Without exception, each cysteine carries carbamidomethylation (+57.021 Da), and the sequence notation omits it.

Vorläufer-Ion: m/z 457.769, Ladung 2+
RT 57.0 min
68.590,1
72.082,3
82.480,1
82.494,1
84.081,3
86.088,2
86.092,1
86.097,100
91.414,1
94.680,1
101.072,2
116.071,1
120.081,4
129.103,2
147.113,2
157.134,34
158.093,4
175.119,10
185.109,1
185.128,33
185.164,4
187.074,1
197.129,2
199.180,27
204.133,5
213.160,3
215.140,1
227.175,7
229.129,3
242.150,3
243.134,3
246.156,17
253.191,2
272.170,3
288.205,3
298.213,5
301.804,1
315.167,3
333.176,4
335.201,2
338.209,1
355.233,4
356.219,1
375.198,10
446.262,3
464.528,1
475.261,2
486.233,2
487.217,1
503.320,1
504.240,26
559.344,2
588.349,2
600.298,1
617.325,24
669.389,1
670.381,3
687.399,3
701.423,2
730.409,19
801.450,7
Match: IALLEEAR, 50%; else LALLEEAR, 50%
Leucine and isoleucine cannot be told apart here.
Observed mass: 913.523 Da
Matched peaks under the best match: 86.097 (immonium L/I), 157.134 (a2), 158.093 (y1-NH3), 175.119 (y1), 185.128 (b2), 199.180 (internal-LL-CO), 215.140 (internal-LE-CO), 227.175 (internal-LL), 229.129 (y2-NH3), 243.134 (internal-LE), 246.156 (y2), 298.213 (b3), 338.209 (internal-LLE-H2O), 356.219 (internal-LLE), 375.198 (y3), 486.233 (y4-H2O), 487.217 (y4-NH3), 504.240 (y4), 600.298 (y5-NH3), 617.325 (y5), 730.409 (y6), 801.450 (y7)

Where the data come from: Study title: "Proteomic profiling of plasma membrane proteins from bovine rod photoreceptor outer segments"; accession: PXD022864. The study covers Bos taurus and Mus musculus. Recorded for this sample: material: retina serial section; section number: 5. Digest: trypsin. Instrument and fragmentation method: Q Exactive HF, HCD.